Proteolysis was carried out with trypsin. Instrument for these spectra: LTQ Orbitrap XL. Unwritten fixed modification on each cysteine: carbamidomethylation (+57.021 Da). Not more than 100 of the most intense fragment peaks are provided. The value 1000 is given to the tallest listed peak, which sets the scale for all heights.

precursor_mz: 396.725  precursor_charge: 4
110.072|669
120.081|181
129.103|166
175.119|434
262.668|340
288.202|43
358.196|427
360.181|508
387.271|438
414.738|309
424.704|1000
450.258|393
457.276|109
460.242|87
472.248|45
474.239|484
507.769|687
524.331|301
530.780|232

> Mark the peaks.
H immonium 110.072
F immonium 120.081
y1 175.119
y4 2+ 262.668
y2 288.202
b6 2+ 360.181
y3 387.271
b7 2+ 424.704
b8 2+ 474.239
y4 524.331
b9 2+ 530.780

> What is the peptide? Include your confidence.
RRGFSDEVIHVLR
Confidence in the match: 99%
Lower-ranked matches: none found